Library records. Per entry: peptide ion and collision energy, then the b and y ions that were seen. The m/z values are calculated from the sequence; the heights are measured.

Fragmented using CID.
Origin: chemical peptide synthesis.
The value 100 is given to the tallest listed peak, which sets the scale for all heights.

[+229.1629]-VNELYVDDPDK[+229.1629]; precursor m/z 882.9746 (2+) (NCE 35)
-----
m/z 1177.594; intensity 100; id b8
m/z 588.355; intensity 97; id y3
m/z 376.276; intensity 39; id y1
m/z 1062.567; intensity 36; id b7
m/z 703.382; intensity 20; id y4
m/z 1389.674; intensity 17; id b10
m/z 848.472; intensity 15; id b5
m/z 572.324; intensity 14; id b3
m/z 685.408; intensity 14; id b4
m/z 947.540; intensity 11; id b6
m/z 1080.541; intensity 9; id y7
m/z 818.409; intensity 7; id y5
m/z 917.478; intensity 5; id y6
m/z 1193.625; intensity 5; id y8
m/z 329.239; intensity 3; id b1
m/z 443.282; intensity 3; id b2
m/z 1436.711; intensity 3; id y10
m/z 1322.668; intensity 2; id y9
m/z 491.303; intensity 1; id y2
-----

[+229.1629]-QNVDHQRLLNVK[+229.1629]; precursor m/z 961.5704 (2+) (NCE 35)
-----
m/z 1107.586; intensity 100; id b7
m/z 815.555; intensity 89; id y5
m/z 1220.670; intensity 85; id b8
m/z 702.471; intensity 65; id y4
m/z 376.276; intensity 55; id y1
m/z 667.381; intensity 38; id b9²⁺
m/z 1546.865; intensity 31; id b11
m/z 554.296; intensity 10; id b7²⁺
m/z 1564.912; intensity 4; id y11
m/z 610.839; intensity 3; id b8²⁺
m/z 773.936; intensity 3; id b11²⁺
m/z 550.361; intensity 1; id y7²⁺
-----

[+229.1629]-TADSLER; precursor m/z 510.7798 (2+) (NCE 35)
-----
m/z 504.278; intensity 100; id y4
m/z 517.282; intensity 83; id b3
m/z 846.441; intensity 51; id b6
m/z 175.119; intensity 26; id y1
m/z 717.398; intensity 26; id b5
m/z 402.255; intensity 14; id b2
m/z 604.314; intensity 14; id b4
m/z 690.342; intensity 9; id y6
m/z 331.218; intensity 7; id b1
m/z 619.305; intensity 4; id y5
m/z 304.162; intensity 3; id y2
m/z 417.246; intensity 3; id y3
m/z 345.674; intensity 1; id y6²⁺
-----

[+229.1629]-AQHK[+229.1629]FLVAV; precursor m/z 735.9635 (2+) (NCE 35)
-----
m/z 641.905; intensity 100; id b7²⁺
m/z 592.371; intensity 46; id b6²⁺
m/z 677.424; intensity 42; id b8²⁺
m/z 535.829; intensity 22; id b5²⁺
m/z 462.295; intensity 10; id b4²⁺
m/z 521.834; intensity 5; id y7²⁺
m/z 905.602; intensity 4; id y6
m/z 1042.661; intensity 4; id y7
m/z 301.207; intensity 3; id b1
m/z 429.266; intensity 3; id b2
m/z 566.325; intensity 3; id b3
m/z 1170.720; intensity 2; id y8
m/z 923.583; intensity 1; id b4
-----

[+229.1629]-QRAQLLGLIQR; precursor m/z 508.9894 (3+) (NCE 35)
-----
m/z 555.353; intensity 100; id b8²⁺
m/z 611.895; intensity 68; id b9²⁺
m/z 586.367; intensity 63; id y5
m/z 498.811; intensity 48; id b7²⁺
m/z 675.925; intensity 48; id b10²⁺
m/z 175.119; intensity 37; id y1
m/z 699.451; intensity 33; id y6
m/z 416.262; intensity 17; id y3
m/z 470.301; intensity 17; id b6²⁺
m/z 413.758; intensity 15; id b5²⁺
m/z 470.801; intensity 13; id y8²⁺
m/z 257.669; intensity 12; id b2²⁺
m/z 357.216; intensity 12; id b4²⁺
m/z 812.535; intensity 10; id y7
m/z 584.370; intensity 8; id y10²⁺
m/z 358.229; intensity 7; id b1
m/z 529.346; intensity 7; id y4
m/z 585.367; intensity 7; id b3
m/z 293.687; intensity 5; id y5²⁺
m/z 303.178; intensity 5; id y2
m/z 1109.699; intensity 5; id b8
m/z 350.229; intensity 3; id y6²⁺
m/z 406.771; intensity 3; id y7²⁺
m/z 514.330; intensity 3; id b2
m/z 713.426; intensity 3; id b4
m/z 826.510; intensity 3; id b5
m/z 1011.631; intensity 3; id y9
m/z 940.594; intensity 2; id y8
m/z 996.615; intensity 2; id b7
-----

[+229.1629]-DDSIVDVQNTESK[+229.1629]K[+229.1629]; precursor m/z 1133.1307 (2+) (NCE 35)
-----
m/z 874.436; intensity 100; id b6
m/z 1391.826; intensity 65; id y8
m/z 903.522; intensity 51; id y12²⁺
m/z 961.036; intensity 37; id y13²⁺
m/z 460.224; intensity 28; id b2
m/z 696.417; intensity 25; id y8²⁺
m/z 1506.853; intensity 24; id y9
m/z 820.566; intensity 20; id y3
m/z 973.504; intensity 19; id b7
m/z 1292.757; intensity 19; id y7
m/z 759.409; intensity 18; id b5
m/z 547.256; intensity 17; id b3
m/z 1101.562; intensity 16; id b8
m/z 1806.037; intensity 15; id y12
m/z 660.340; intensity 14; id b4
m/z 1164.699; intensity 14; id y6
m/z 1050.656; intensity 12; id y5
m/z 1605.921; intensity 11; id y10
m/z 949.608; intensity 9; id y4
m/z 1445.696; intensity 9; id b11
m/z 733.534; intensity 8; id y2
m/z 803.464; intensity 8; id y10²⁺
m/z 945.496; intensity 6; id b13²⁺
m/z 376.276; intensity 5; id y1
m/z 753.930; intensity 5; id y9²⁺
m/z 1215.605; intensity 5; id b9
m/z 1316.653; intensity 4; id b10
m/z 1921.064; intensity 4; id y13
m/z 345.197; intensity 3; id b1
m/z 1532.728; intensity 2; id b12
m/z 1719.005; intensity 2; id y11
m/z 646.882; intensity 1; id y7²⁺
m/z 860.006; intensity 1; id y11²⁺
m/z 1889.986; intensity 1; id b13
-----

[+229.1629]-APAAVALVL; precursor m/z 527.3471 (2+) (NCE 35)
-----
m/z 823.524; intensity 100; id b7
m/z 710.440; intensity 50; id b6
m/z 231.170; intensity 33; id y2
m/z 639.403; intensity 17; id b5
-----

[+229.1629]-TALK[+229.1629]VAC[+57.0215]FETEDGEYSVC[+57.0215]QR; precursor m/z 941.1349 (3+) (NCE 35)
-----
m/z 912.484; intensity 100; id b12²⁺
m/z 998.436; intensity 61; id y8
m/z 739.926; intensity 42; id b9²⁺
m/z 1005.516; intensity 29; id b14²⁺
m/z 854.971; intensity 25; id b11²⁺
m/z 812.372; intensity 20; id y6
m/z 790.450; intensity 18; id b10²⁺
m/z 601.870; intensity 17; id b7²⁺
m/z 1113.463; intensity 17; id y9
m/z 521.855; intensity 15; id b6²⁺
m/z 1087.048; intensity 14; id b15²⁺
m/z 1343.553; intensity 14; id y11
m/z 1246.093; intensity 12; id y19²⁺
m/z 436.802; intensity 11; id b4²⁺
m/z 675.404; intensity 11; id b8²⁺
m/z 486.336; intensity 10; id b5²⁺
m/z 649.309; intensity 9; id y5
m/z 1242.505; intensity 8; id y10
m/z 1324.143; intensity 8; id b19²⁺
m/z 890.351; intensity 7; id y14²⁺
m/z 1130.564; intensity 6; id b16²⁺
m/z 515.339; intensity 5; id b3
m/z 562.277; intensity 5; id y4
m/z 872.597; intensity 5; id b4
m/z 925.870; intensity 5; id y15²⁺
m/z 1042.703; intensity 5; id b6
m/z 1154.033; intensity 5; id y17²⁺
m/z 1210.575; intensity 5; id y18²⁺
m/z 463.208; intensity 4; id y3
m/z 1472.596; intensity 4; id y12
m/z 1619.664; intensity 4; id y13
m/z 331.218; intensity 3; id b1
m/z 402.255; intensity 3; id b2
m/z 810.336; intensity 3; id y13²⁺
m/z 971.665; intensity 3; id b5
m/z 1180.098; intensity 3; id b17²⁺
m/z 1779.695; intensity 3; id y14
m/z 499.722; intensity 2; id y8²⁺
m/z 1202.733; intensity 2; id b7
m/z 1260.114; intensity 2; id b18²⁺
m/z 1478.844; intensity 2; id b9
m/z 1850.732; intensity 2; id y15
m/z 471.211; intensity 1; id y7²⁺
m/z 672.280; intensity 1; id y11²⁺
m/z 1349.802; intensity 1; id b8
m/z 1949.800; intensity 1; id y16
-----

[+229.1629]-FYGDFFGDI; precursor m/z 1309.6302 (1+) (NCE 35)
-----
m/z 1178.536; intensity 100; id b8
m/z 712.350; intensity 68; id b4
m/z 1006.487; intensity 27; id b6
m/z 859.419; intensity 22; id b5
m/z 1063.509; intensity 12; id b7
m/z 540.302; intensity 6; id b2
m/z 597.323; intensity 4; id b3
m/z 377.239; intensity 2; id b1
m/z 933.399; intensity 2; id y8
-----

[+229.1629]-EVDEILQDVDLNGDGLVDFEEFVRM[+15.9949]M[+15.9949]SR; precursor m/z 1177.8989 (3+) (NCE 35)
-----
m/z 874.411; intensity 100; id y14²⁺
m/z 1784.875; intensity 80; id b14
m/z 1073.998; intensity 60; id y18²⁺
m/z 1385.700; intensity 60; id b10
m/z 682.310; intensity 33; id y10²⁺
m/z 1480.194; intensity 33; id y25²⁺
m/z 573.308; intensity 27; id b3
m/z 928.519; intensity 27; id b6
m/z 811.391; intensity 20; id y6
m/z 815.435; intensity 20; id b5
m/z 1056.578; intensity 20; id b7
m/z 1087.502; intensity 20; id y8
m/z 702.351; intensity 13; id b4
m/z 1131.512; intensity 13; id y19²⁺
m/z 1270.673; intensity 13; id b9
m/z 1359.131; intensity 13; id y23²⁺
m/z 1415.673; intensity 13; id y24²⁺
m/z 1302.589; intensity 7; id y22²⁺
m/z 1488.737; intensity 7; id b24²⁺
m/z 1498.784; intensity 7; id b11
-----

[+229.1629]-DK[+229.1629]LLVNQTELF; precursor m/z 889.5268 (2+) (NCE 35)
-----
m/z 750.445; intensity 100; id b9²⁺
m/z 806.987; intensity 86; id b10²⁺
m/z 635.400; intensity 16; id b7²⁺
m/z 685.924; intensity 16; id b8²⁺
m/z 1027.692; intensity 15; id b5
m/z 571.371; intensity 7; id b6²⁺
m/z 928.623; intensity 7; id b4
m/z 815.539; intensity 6; id b3
m/z 1433.857; intensity 6; id y10
m/z 345.197; intensity 5; id b1
m/z 1141.734; intensity 5; id b6
m/z 514.349; intensity 4; id b5²⁺
m/z 1269.793; intensity 3; id b7
m/z 408.213; intensity 2; id y3
m/z 702.455; intensity 2; id b2
m/z 1370.841; intensity 1; id b8
-----

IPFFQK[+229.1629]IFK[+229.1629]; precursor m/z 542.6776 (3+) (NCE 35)
-----
m/z 505.281; intensity 100; id b4
m/z 523.344; intensity 67; id y2
m/z 708.444; intensity 67; id y7²⁺
m/z 495.802; intensity 62; id b6²⁺
m/z 634.910; intensity 38; id y6²⁺
m/z 497.347; intensity 34; id y4²⁺
m/z 636.428; intensity 33; id y3
m/z 552.344; intensity 26; id b7²⁺
m/z 561.376; intensity 26; id y5²⁺
m/z 376.276; intensity 23; id y1
m/z 756.971; intensity 17; id y8²⁺
m/z 625.879; intensity 11; id b8²⁺
m/z 358.213; intensity 6; id b3
m/z 633.340; intensity 6; id b5
m/z 211.144; intensity 4; id b2
-----

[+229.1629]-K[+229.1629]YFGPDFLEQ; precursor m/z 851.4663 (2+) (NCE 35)
-----
m/z 583.834; intensity 100; id b6²⁺
m/z 778.432; intensity 68; id b9²⁺
m/z 657.368; intensity 43; id b7²⁺
m/z 713.910; intensity 33; id b8²⁺
m/z 897.560; intensity 9; id b3
m/z 587.428; intensity 7; id b1
m/z 1166.661; intensity 7; id b6
m/z 750.491; intensity 6; id b2
m/z 954.581; intensity 6; id b4
m/z 1426.813; intensity 5; id b8
m/z 805.373; intensity 4; id y7
m/z 1313.729; intensity 4; id b7
m/z 1555.856; intensity 3; id b9
m/z 526.321; intensity 2; id b5²⁺
m/z 536.271; intensity 2; id y4
m/z 748.351; intensity 2; id y6
m/z 952.441; intensity 2; id y8
m/z 1115.504; intensity 2; id y9
-----